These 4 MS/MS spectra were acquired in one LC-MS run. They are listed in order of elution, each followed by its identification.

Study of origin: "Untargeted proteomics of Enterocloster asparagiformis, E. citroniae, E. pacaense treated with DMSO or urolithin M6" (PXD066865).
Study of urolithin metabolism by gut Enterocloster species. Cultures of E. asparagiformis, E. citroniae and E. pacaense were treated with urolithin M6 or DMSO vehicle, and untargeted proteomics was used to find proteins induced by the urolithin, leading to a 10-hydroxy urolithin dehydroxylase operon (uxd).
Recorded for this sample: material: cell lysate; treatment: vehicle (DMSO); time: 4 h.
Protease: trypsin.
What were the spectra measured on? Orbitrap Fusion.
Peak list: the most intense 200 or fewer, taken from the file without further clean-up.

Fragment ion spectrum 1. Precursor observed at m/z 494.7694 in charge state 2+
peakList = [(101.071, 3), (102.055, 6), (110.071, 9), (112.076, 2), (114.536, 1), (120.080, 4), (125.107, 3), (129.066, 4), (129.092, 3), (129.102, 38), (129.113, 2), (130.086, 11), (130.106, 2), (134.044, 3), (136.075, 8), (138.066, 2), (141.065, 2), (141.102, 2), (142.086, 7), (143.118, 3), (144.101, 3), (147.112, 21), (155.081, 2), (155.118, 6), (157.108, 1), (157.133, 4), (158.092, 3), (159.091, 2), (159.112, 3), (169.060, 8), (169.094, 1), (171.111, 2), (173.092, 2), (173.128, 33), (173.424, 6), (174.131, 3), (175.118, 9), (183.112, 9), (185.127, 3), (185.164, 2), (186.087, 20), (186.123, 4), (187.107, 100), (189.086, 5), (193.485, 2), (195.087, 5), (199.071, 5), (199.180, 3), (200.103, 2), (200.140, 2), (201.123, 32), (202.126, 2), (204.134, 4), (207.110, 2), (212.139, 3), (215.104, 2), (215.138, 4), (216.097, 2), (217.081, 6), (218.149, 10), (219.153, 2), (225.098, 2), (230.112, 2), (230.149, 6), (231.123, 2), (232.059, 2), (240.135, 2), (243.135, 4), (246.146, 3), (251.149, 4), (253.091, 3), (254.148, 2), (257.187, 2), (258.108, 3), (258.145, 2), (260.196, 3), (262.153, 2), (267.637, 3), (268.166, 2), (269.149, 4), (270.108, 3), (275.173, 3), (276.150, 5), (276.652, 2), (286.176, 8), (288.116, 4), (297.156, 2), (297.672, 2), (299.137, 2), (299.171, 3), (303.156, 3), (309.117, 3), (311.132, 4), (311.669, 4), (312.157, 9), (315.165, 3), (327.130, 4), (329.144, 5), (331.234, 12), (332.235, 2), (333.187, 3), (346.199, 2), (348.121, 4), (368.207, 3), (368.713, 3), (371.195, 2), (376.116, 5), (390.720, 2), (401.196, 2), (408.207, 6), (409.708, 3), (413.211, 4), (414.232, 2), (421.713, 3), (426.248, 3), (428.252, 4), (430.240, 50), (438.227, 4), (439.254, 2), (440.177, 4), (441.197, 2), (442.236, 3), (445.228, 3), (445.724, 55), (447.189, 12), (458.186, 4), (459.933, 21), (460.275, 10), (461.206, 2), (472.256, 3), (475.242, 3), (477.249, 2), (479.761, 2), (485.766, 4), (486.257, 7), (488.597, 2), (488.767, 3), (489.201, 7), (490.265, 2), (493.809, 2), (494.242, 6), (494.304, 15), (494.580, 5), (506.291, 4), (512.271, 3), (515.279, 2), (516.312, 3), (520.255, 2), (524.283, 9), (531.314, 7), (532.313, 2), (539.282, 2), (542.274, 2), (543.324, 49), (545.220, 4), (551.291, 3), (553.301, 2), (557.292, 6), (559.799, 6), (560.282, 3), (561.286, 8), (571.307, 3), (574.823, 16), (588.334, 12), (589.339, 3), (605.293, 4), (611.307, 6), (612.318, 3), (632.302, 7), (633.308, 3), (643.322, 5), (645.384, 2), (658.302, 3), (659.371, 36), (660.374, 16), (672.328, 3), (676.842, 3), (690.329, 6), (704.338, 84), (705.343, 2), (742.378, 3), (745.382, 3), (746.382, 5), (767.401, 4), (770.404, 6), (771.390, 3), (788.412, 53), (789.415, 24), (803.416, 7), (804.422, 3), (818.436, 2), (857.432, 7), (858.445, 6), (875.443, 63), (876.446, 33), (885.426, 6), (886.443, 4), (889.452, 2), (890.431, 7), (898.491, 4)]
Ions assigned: 147.112 y1, 218.149 y2, 331.234 y3, 460.275 y4, 588.334 y5, 659.371 y6, 788.412 y7, 875.443 y8, 438.227 y8^2+, 201.123 b2, 658.302 b6, 771.390 b7, 129.102 y1-18, 130.086 y1-17, 200.140 y2-18, 571.307 y5-17, 770.404 y7-18, 857.432 y8-18, 183.112 b2-18, 312.157 b3-18, 173.128 a2, 485.766 prec-18^2+, 486.257 prec-17^2+, 270.108 int(SEA-18), 288.116 int(SEA), 311.132 int(EAQ-18), 329.144 int(EAQ), 458.186 int(EAQE), 101.071 Q immonium, 102.055 E immonium, 130.106 y1-18 isotope, 174.131 a2 isotope, 202.126 b2 isotope, 219.153 y2 isotope, 332.235 y3 isotope, 589.339 y5 isotope, 660.374 y6 isotope, 789.415 y7 isotope, 876.446 y8 isotope
Leading candidate: LSEAQEIAK
How sure: 99%
Other contenders: n/a
Mass error: +0.6 ppm
Neutral mass: 987.524 Da

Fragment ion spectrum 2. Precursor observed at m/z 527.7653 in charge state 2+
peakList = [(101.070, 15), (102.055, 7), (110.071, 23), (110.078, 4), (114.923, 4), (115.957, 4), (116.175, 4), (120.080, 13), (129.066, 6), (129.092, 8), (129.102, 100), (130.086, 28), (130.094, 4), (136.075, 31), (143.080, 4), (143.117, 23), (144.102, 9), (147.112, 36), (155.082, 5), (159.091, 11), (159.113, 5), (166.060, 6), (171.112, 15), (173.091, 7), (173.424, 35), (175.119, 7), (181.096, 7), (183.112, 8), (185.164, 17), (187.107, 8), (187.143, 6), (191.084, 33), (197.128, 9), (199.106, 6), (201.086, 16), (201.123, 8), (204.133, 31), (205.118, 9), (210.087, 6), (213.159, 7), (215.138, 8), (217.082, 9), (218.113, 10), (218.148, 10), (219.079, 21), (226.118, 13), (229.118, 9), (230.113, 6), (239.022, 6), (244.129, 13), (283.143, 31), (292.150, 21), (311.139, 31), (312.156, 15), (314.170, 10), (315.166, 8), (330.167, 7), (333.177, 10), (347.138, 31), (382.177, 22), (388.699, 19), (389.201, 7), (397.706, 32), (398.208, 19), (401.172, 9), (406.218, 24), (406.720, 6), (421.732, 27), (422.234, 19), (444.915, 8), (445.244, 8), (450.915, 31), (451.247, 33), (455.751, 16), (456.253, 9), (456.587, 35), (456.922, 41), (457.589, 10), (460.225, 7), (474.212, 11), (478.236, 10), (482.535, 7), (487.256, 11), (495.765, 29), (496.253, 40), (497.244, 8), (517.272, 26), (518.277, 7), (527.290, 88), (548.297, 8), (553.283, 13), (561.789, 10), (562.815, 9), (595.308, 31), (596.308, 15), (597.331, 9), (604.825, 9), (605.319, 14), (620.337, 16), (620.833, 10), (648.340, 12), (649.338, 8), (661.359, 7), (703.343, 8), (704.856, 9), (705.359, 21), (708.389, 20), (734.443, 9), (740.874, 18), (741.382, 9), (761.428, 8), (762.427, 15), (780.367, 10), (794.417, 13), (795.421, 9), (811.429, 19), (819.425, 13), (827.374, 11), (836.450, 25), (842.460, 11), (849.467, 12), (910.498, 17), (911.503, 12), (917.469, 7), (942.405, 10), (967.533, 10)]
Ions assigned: 147.112 y1, 204.133 y2, 333.177 y3, 595.308 y5, 708.389 y6, 836.450 y7, 219.079 b2, 347.138 b3, 460.225 b4, 129.102 y1-18, 130.086 y1-17, 187.107 y2-17, 315.166 y3-18, 478.236 y4-18, 819.425 y7-17, 445.244 y8-18^2+, 155.082 b2-64, 191.084 a2, 495.765 prec-64^2+, 101.070 Q immonium, 102.055 E immonium, 136.075 Y immonium, 596.308 y5 isotope
Leading candidate: M[+15.9949]AQIVYEGK
How sure: 99%
Other contenders: n/a
Mass error: -0.4 ppm
Neutral mass: 1053.516 Da

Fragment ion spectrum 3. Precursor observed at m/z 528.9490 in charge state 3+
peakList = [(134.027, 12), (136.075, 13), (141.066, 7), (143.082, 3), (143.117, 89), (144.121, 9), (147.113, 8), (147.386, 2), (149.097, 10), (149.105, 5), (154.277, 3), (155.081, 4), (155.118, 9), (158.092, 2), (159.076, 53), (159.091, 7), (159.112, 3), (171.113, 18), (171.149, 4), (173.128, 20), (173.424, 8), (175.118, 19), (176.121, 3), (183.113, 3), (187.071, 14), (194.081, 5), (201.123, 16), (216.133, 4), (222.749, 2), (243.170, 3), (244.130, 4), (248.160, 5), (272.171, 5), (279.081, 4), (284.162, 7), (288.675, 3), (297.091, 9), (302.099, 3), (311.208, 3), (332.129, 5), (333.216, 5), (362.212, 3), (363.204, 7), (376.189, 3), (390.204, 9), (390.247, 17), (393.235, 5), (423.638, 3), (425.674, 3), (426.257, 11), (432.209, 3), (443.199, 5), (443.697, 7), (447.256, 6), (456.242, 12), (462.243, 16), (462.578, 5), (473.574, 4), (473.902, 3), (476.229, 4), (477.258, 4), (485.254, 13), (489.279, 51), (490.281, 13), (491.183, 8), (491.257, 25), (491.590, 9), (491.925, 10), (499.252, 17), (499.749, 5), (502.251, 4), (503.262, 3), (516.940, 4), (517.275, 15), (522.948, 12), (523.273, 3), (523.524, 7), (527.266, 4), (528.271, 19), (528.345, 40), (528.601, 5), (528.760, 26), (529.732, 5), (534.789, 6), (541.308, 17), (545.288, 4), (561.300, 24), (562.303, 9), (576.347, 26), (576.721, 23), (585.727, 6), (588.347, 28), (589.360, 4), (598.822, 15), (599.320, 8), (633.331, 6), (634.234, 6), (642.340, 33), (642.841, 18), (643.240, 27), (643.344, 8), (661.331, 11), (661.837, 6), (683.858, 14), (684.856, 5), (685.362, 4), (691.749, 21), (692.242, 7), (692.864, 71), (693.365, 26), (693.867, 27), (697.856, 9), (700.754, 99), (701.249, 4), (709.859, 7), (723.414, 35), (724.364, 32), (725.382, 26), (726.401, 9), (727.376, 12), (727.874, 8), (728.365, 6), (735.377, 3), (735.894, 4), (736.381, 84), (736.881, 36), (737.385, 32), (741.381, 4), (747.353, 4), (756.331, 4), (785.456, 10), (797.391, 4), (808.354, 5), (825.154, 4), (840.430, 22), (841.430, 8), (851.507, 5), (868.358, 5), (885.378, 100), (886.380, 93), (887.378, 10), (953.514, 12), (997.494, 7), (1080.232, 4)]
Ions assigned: 175.118 y1, 390.204 y3, 489.279 y4, 588.347 y5, 363.204 y6^2+, 840.430 y7, 953.514 y8, 477.258 y8^2+, 541.308 y9^2+, 598.822 y10^2+, 642.340 y11^2+, 692.864 y12^2+, 462.243 y12^3+, 736.381 y13^2+, 491.257 y13^3+, 201.123 b2, 997.494 b9, 499.252 b9^2+, 158.092 y1-17, 633.331 y11-18^2+, 683.858 y12-18^2+, 727.376 y13-18^2+, 183.113 b2-18, 284.162 b3-18, 173.128 a2, 522.948 prec-18^3+, 523.273 prec-17^3+, 432.209 int(TSDK), 176.121 y1 isotope, 462.578 y12^3+ isotope, 490.281 y4 isotope, 491.590 y13^3+ isotope, 491.925 y13^3+ 2nd isotope, 499.749 b9^2+ isotope, 599.320 y10^2+ isotope, 642.841 y11^2+ isotope, 643.344 y11^2+ 2nd isotope, 693.365 y12^2+ isotope, 693.867 y12^2+ 2nd isotope, 727.874 y13-18^2+ isotope, 736.881 y13^2+ isotope, 737.385 y13^2+ 2nd isotope, 841.430 y7 isotope
Leading candidate: LSTSDKIDHVVTNR
How sure: 99%
Other contenders: n/a
Mass error: -1.0 ppm
Neutral mass: 1583.825 Da

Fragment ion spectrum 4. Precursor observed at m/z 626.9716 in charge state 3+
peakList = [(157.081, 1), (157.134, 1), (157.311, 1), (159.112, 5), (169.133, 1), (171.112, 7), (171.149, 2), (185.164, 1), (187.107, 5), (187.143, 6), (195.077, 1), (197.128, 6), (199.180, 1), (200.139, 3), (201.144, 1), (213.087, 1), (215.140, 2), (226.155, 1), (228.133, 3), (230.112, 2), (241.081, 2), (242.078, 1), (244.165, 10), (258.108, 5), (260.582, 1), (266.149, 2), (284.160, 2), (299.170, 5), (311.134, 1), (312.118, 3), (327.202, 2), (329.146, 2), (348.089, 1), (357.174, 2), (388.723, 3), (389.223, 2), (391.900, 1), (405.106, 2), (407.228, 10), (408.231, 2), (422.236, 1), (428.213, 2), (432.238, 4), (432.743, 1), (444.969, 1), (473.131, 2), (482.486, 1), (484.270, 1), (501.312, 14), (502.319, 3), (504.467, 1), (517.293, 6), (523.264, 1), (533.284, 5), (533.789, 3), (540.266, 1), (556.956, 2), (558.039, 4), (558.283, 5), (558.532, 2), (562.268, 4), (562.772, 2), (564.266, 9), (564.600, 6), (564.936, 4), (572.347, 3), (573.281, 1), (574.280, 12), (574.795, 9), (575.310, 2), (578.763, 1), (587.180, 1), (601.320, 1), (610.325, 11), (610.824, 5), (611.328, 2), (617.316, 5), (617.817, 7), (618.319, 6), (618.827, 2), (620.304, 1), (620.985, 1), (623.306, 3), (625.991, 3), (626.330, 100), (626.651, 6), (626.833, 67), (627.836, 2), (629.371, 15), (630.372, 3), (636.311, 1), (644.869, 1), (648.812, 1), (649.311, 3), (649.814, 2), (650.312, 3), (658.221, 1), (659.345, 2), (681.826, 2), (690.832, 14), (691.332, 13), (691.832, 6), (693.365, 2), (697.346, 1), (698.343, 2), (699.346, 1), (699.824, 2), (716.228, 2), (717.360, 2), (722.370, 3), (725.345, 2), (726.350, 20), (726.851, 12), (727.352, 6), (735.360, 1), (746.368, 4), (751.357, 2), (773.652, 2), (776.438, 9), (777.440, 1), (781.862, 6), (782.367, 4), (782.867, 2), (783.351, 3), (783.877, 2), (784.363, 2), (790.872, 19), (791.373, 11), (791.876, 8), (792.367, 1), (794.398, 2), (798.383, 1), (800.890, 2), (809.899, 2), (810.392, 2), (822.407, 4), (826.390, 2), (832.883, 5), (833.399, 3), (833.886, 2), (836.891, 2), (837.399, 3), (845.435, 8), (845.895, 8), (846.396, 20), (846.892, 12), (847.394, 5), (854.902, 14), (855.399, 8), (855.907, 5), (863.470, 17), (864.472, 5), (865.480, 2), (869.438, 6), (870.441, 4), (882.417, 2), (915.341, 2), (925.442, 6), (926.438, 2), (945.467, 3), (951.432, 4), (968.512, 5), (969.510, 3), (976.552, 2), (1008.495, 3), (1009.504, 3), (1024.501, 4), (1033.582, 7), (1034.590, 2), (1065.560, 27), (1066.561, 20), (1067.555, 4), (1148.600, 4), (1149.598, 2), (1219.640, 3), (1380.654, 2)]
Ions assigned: 501.312 y4, 572.347 y5, 629.371 y6, 776.438 y7, 388.723 y7^2+, 863.470 y8, 432.238 y8^2+, 976.552 y9, 1033.582 y10, 517.293 y10^2+, 1148.600 y11, 1219.640 y12, 610.325 y12^2+, 1380.654 y13, 690.832 y13^2+, 726.350 y14^2+, 790.872 y15^2+, 854.902 y16^2+, 171.112 b2, 299.170 b3, 428.213 b4, 601.320 y12-18^2+, 681.826 y13-18^2+, 781.862 y15-18^2+, 845.895 y16-18^2+, 846.396 y16-17^2+, 200.139 int(VQ-28), 228.133 int(VQ), 230.112 int(QE-28), 258.108 int(QE), 311.134 int(QEA-18), 329.146 int(QEA), 357.174 int(VQE), 405.106 int(C[+58.0055]ADG), 389.223 y7^2+ isotope, 432.743 y8^2+ isotope, 502.319 y4 isotope, 610.824 y12^2+ isotope, 611.328 y12^2+ 2nd isotope, 630.372 y6 isotope, 691.332 y13^2+ isotope, 691.832 y13^2+ 2nd isotope, 726.851 y14^2+ isotope, 727.352 y14^2+ 2nd isotope, 777.440 y7 isotope, 782.367 y15-18^2+ isotope, 782.867 y15-18^2+ 2nd isotope, 791.373 y15^2+ isotope, 791.876 y15^2+ 2nd isotope, 846.892 y16-17^2+ isotope, 847.394 y16-17^2+ 2nd isotope, 855.399 y16^2+ isotope, 855.907 y16^2+ 2nd isotope, 864.472 y8 isotope, 865.480 y8 2nd isotope, 1034.590 y10 isotope, 1149.598 y11 isotope
Leading candidate: AVQEAC[+58.0055]ADGLSFGAPTRK
How sure: 90%
Other contenders: n/a
Neutral mass: 1877.893 Da